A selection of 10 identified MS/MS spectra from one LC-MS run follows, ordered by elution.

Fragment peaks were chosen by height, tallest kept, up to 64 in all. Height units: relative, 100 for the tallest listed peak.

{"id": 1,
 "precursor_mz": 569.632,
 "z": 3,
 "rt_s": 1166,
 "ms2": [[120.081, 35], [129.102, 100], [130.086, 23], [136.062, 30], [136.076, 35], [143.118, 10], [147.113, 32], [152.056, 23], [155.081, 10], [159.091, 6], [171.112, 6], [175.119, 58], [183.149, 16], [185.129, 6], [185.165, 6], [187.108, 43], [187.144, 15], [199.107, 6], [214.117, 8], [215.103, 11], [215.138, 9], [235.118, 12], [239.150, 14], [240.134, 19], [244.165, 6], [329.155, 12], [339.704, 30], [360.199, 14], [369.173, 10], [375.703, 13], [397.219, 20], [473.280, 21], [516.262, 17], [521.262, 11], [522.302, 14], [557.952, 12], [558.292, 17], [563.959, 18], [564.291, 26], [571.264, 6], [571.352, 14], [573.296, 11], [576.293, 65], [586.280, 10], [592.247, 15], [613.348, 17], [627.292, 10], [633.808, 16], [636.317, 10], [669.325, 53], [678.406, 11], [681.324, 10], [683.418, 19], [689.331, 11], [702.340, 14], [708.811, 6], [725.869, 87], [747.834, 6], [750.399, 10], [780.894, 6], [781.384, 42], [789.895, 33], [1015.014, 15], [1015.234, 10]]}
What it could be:
  KQIADSGVDDSIFRR [0.99]
PTMs: none
Calculated mass: 1705.8747 Da
Matched intensity: 42%
Backbone bonds with an ion: 8 of 14
Marked peaks:
- y1+, 175.119
- y5+, 678.406
- y5++, 339.704
- y6++, 397.219
- y10++, 576.293
- y11++, 633.808
- y12++, 669.325
- y13++, 725.869
- y14++, 789.895
- y14-H2O++, 780.894
- y14-NH3++, 781.384
- b2-H2O+, 239.150
- b2-NH3+, 240.134
- b2-H2O++, 120.081
- p-NH3+++, 563.959
- p-NH3+++ isotope, 564.291

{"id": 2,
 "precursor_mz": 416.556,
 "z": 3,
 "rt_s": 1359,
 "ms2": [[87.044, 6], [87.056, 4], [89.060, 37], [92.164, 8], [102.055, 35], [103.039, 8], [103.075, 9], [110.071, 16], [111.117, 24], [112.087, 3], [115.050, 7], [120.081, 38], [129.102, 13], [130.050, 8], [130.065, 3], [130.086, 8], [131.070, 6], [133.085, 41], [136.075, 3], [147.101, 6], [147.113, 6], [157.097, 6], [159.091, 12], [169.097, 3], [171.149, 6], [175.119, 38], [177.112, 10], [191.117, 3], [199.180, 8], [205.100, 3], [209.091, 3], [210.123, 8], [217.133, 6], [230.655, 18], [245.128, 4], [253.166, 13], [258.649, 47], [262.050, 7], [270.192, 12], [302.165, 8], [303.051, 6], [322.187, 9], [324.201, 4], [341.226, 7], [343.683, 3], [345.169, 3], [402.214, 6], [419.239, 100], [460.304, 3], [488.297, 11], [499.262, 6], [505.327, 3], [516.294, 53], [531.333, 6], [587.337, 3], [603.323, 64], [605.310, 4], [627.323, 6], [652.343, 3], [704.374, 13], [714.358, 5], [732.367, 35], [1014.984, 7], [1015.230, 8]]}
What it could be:
  LRAFDEPPFR [0.99]
PTMs: none
Calculated mass: 1246.6459 Da
Matched intensity: 61%
Backbone bonds with an ion: 8 of 9
Marked peaks:
- y1+, 175.119
- y2+, 322.187
- y3+, 419.239
- y3++, 210.123
- y4+, 516.294
- y4++, 258.649
- b2+, 270.192
- b3+, 341.226
- b4+, 488.297
- b5+, 603.323
- b5++, 302.165
- b6+, 732.367
- y3-NH3+, 402.214
- y4-NH3+, 499.262
- y5-H2O+, 627.323
- b2-NH3+, 253.166
- b3-NH3+, 324.201
- b6-H2O+, 714.358
- a4+, 460.304
- a6+, 704.374
- int(PF-CO), 217.133
- int(PF), 245.128
- Imm-E, 102.055
- Imm-R-NH3, 112.087
- Imm-F, 120.081

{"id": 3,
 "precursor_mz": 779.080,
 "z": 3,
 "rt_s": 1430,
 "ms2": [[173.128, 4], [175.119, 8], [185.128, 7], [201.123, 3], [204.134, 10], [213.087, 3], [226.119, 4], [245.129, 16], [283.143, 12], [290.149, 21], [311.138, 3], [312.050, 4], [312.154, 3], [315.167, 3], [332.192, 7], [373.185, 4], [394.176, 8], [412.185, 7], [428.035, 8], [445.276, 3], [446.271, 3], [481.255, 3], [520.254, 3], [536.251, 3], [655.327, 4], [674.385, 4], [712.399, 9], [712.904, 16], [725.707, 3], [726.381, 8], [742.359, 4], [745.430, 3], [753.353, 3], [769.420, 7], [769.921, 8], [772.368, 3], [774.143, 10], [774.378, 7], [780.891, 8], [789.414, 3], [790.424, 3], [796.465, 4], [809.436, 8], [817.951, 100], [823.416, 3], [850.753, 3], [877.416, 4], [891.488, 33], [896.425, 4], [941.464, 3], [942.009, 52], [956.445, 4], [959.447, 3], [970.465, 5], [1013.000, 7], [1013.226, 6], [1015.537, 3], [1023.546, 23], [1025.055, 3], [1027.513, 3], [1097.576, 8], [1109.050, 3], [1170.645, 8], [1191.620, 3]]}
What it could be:
  AAFYTFPNPRPGVATATQLQGK [0.99]
PTMs: none
Calculated mass: 2334.2121 Da
Matched intensity: 63%
Backbone bonds with an ion: 11 of 21
Marked peaks:
- y2+, 204.134
- y3+, 332.192
- y4+, 445.276
- y6+, 674.385
- y12+, 1170.645
- y14++, 712.399
- y15++, 769.420
- y16++, 817.951
- y17++, 891.488
- y18++, 942.009
- y19++, 1023.546
- b3+, 290.149
- y3-NH3+, 315.167
- y16-NH3++, 809.436
- b5-H2O+, 536.251
- int(FP), 245.129
- int(FY-CO), 283.143
- int(FY), 311.138
- int(FYT-H2O), 394.176
- int(FYT), 412.185
- y15++ isotope, 769.921

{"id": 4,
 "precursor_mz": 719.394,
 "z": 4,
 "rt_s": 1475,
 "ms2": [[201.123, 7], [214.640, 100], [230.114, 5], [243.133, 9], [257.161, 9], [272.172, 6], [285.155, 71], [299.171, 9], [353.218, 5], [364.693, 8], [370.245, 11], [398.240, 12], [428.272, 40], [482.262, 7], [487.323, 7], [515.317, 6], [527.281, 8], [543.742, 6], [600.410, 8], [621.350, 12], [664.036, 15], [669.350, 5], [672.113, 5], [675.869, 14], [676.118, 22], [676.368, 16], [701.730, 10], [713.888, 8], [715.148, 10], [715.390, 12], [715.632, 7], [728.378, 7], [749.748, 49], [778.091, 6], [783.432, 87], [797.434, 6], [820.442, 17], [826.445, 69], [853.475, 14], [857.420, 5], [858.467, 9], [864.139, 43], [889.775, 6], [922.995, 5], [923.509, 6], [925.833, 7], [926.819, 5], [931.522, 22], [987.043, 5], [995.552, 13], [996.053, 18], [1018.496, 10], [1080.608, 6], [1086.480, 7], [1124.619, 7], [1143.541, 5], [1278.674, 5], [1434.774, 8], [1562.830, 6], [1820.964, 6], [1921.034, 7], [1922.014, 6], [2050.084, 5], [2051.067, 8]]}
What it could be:
  VGQLETSGLQGVIVRPGNVLEGGADPRR [0.99]
PTMs: none
Calculated mass: 2873.5472 Da
Matched intensity: 70%
Backbone bonds with an ion: 14 of 27
Marked peaks:
- y3+, 428.272
- y3++, 214.640
- y7+, 728.378
- y7++, 364.693
- y8+, 857.420
- y13++, 669.350
- y16++, 853.475
- y18++, 931.522
- y18+++, 621.350
- y19++, 995.552
- y19+++, 664.036
- y20+++, 701.730
- y21++, 1080.608
- y22+++, 749.748
- y23+++, 783.432
- y24+++, 826.445
- y25+++, 864.139
- y27+++, 925.833
- b3+, 285.155
- b4+, 398.240
- b5+, 527.281
- y19-NH3++, 987.043
- a3+, 257.161
- a4+, 370.245
- int(LE), 243.133
- int(GQL), 299.171
- y19++ isotope, 996.053

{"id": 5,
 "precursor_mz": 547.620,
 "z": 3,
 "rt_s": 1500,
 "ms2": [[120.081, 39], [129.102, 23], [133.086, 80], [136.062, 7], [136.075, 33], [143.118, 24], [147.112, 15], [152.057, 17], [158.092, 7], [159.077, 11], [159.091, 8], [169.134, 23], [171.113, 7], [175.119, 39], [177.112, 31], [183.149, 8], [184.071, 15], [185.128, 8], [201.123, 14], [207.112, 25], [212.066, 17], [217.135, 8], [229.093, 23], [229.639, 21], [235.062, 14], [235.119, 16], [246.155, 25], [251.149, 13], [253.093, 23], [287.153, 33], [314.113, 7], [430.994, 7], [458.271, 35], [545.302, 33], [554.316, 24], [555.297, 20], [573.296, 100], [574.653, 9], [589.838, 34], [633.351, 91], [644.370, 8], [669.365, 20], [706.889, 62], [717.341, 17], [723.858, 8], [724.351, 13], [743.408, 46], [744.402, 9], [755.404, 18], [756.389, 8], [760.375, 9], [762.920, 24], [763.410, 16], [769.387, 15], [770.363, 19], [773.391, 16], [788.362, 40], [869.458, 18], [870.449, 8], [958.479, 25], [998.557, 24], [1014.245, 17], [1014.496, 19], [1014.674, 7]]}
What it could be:
  NNFSATATYLLNRR [0.90]
PTMs: none
Calculated mass: 1639.8431 Da
Matched intensity: 25%
Backbone bonds with an ion: 5 of 13
Marked peaks:
- y1+, 175.119
- y9++, 554.316
- y10++, 589.838
- y11++, 633.351
- y12++, 706.889
- b2+, 229.093
- y1-NH3+, 158.092
- b2-NH3+, 212.066
- Imm-F, 120.081
- Imm-Y, 136.075

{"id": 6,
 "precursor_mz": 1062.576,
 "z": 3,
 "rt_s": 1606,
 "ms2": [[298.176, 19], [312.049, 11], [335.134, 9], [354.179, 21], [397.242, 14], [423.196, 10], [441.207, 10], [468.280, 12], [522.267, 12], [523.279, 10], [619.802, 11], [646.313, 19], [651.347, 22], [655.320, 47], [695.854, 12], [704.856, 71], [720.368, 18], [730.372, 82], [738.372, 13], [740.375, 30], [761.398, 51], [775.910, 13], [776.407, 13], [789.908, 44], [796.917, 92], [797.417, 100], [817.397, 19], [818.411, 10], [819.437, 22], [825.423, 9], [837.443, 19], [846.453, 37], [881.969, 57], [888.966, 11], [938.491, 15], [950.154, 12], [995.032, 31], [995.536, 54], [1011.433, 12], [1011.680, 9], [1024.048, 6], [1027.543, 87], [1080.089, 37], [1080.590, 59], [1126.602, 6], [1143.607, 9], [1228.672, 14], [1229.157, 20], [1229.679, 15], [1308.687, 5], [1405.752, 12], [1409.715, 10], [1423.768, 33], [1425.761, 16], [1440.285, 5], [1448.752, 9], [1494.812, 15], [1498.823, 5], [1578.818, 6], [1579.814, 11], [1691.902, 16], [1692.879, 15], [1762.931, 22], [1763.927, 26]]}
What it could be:
  GIPPKREEEEAATAVIAPSLVPLSPGAGASVTA [0.90]
PTMs: none
Calculated mass: 3184.6980 Da
Matched intensity: 50%
Backbone bonds with an ion: 9 of 32
Marked peaks:
- y9+, 730.372
- y10+, 817.397
- y12+, 1027.543
- y13+, 1126.602
- y16+, 1423.768
- y17+, 1494.812
- b13++, 704.856
- b14++, 740.375
- b15+, 1578.818
- b15++, 789.908
- b16+, 1691.902
- b16++, 846.453
- b17+, 1762.931
- b17++, 881.969
- b21++, 1080.089
- b24++, 1228.672
- y16-H2O+, 1405.752
- b13-H2O++, 695.854
- b16-H2O++, 837.443
- int(PSL), 298.176
- int(PGAGA), 354.179
- int(PSLV), 397.242
- int(PGAGAS), 441.207
- b21++ isotope, 1080.590
- b17+ isotope, 1763.927

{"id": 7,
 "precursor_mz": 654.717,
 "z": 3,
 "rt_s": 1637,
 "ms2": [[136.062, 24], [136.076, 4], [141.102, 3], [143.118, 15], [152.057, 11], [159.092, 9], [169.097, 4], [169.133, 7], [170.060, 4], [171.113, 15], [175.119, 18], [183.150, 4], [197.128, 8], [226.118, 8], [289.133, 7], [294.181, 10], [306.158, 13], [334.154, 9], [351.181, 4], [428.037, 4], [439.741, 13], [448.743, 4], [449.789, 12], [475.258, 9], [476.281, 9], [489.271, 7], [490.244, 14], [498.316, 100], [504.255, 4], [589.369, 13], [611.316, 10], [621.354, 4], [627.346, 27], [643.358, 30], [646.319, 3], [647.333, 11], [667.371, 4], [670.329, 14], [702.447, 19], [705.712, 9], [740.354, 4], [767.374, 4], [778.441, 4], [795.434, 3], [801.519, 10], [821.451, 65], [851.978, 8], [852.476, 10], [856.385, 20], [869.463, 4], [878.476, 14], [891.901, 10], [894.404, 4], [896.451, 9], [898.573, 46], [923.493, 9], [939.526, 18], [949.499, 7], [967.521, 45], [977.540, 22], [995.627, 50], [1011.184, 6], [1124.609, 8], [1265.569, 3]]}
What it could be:
  LLREDPATAPPVLLLTSR [0.99]
PTMs: none
Calculated mass: 1961.1310 Da
Matched intensity: 51%
Backbone bonds with an ion: 10 of 17
Marked peaks:
- y1+, 175.119
- y4+, 476.281
- y5+, 589.369
- y6+, 702.447
- y7+, 801.519
- y8+, 898.573
- y8++, 449.789
- y9+, 995.627
- y9++, 498.316
- b5+, 627.346
- b7+, 795.434
- b8++, 448.743
- b9+, 967.521
- b8-H2O+, 878.476
- b8-H2O++, 439.741
- b9-H2O+, 949.499
- b9-H2O++, 475.258
- a9+, 939.526
- int(PA-CO), 141.102
- int(PA), 169.097
- int(PV-CO), 169.133
- int(PV), 197.128
- int(PPV), 294.181

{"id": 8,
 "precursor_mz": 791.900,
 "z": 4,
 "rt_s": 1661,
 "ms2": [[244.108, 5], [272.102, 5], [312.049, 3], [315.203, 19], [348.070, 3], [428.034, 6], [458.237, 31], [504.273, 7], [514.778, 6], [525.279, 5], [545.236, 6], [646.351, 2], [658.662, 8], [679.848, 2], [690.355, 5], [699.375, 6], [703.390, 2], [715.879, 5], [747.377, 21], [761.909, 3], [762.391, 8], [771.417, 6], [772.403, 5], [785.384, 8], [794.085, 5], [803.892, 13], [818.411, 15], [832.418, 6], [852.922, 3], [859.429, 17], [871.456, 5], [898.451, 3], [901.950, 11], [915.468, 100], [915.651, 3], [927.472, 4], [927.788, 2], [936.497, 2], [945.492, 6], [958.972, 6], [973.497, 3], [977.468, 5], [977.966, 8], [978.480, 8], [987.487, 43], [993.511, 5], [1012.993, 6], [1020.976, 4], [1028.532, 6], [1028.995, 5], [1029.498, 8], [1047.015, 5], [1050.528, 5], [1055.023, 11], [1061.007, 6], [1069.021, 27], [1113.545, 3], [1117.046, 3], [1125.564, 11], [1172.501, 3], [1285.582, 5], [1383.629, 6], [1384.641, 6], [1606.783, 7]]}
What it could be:
  GVRPDLLTDQTSAHDPVNGYLPAGWSLER [0.90]
PTMs: none
Calculated mass: 3163.5687 Da
Matched intensity: 59%
Backbone bonds with an ion: 11 of 28
Marked peaks:
- y4+, 504.273
- y5+, 690.355
- y6+, 747.377
- y7+, 818.411
- y8+, 915.468
- y8++, 458.237
- y9+, 1028.532
- y9++, 514.778
- b5+, 525.279
- b15+, 1606.783
- b15++, 803.892
- b17++, 901.950
- b18++, 958.972
- b19++, 987.487
- b19+++, 658.662
- b20++, 1069.021
- b21++, 1125.564
- y8-NH3+, 898.451
- b19-H2O++, 978.480
- b21-NH3++, 1117.046
- int(GW), 244.108

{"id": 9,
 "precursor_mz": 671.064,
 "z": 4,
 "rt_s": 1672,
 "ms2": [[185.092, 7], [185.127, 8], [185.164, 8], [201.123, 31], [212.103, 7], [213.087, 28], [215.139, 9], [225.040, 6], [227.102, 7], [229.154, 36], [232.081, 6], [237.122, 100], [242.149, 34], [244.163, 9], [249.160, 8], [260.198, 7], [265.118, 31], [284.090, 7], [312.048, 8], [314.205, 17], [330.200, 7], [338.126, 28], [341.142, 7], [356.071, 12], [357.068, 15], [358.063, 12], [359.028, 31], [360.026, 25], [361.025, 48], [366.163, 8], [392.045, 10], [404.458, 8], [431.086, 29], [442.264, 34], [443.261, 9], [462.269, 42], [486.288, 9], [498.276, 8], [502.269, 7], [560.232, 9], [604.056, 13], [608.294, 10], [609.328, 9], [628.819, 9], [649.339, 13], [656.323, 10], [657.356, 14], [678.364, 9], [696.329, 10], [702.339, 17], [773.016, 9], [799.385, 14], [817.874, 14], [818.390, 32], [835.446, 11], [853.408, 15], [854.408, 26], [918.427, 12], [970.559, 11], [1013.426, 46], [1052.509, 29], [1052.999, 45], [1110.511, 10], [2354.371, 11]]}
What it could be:
  TYTPDPATEAGYFYRSDHFPFAK [0.90]
PTMs: none
Calculated mass: 2680.2234 Da
Matched intensity: 25%
Backbone bonds with an ion: 7 of 22
Marked peaks:
- y4+, 462.269
- y5+, 609.328
- y14++, 853.408
- y18++, 1052.509
- b2+, 265.118
- b3+, 366.163
- b20+++, 773.016
- y2-NH3+, 201.123
- b5-H2O+, 560.232
- a2+, 237.122

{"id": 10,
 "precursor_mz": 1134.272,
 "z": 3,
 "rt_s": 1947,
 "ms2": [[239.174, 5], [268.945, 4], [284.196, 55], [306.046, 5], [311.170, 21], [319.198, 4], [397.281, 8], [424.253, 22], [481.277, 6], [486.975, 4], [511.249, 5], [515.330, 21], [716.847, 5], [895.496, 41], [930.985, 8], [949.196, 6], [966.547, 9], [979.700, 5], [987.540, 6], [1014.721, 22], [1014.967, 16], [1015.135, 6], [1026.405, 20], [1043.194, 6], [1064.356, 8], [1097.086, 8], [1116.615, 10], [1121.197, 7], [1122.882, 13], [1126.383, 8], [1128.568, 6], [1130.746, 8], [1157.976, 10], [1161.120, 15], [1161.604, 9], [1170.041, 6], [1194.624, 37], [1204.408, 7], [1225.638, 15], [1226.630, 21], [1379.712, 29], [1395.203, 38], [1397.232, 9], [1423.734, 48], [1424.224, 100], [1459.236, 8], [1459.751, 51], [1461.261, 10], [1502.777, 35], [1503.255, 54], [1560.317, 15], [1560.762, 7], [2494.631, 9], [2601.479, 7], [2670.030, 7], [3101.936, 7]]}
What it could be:
  AVLLSAGPEIEEFAIRLPDGQPMAPAPDVAVAR [0.90]
PTMs: none
Calculated mass: 3399.7861 Da
Matched intensity: 40%
Backbone bonds with an ion: 14 of 32
Marked peaks:
- y5+, 515.330
- y9+, 895.496
- y10+, 966.547
- y12+, 1194.624
- y14+, 1379.712
- y18++, 930.985
- y19++, 987.540
- y22++, 1161.120
- y23++, 1225.638
- y26++, 1395.203
- y27++, 1423.734
- y28++, 1459.236
- y29++, 1502.777
- b3+, 284.196
- b4+, 397.281

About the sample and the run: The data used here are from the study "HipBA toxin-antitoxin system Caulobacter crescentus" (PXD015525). Sample origin: Caulobacter vibrioides NA1000. The study examines three hipBA toxin-antitoxin modules in Caulobacter crescentus and their role in antibiotic persistence and phosphorylation of aminoacyl-tRNA synthetases. These runs are an initial phosphoproteome of unstressed wild-type NA1000 in exponential growth, analysed as strong cation exchange fractions enriched for phosphopeptides. Conditions of this sample: strain: NA1000; material: cells; genotype: wild type; time: exponential phase; medium: PYE; extract: SCX fraction, IMAC phosphopeptide enrichment. Proteolysis was carried out with trypsin. Peptides were fragmented with HCD and the spectra were recorded on Q Exactive.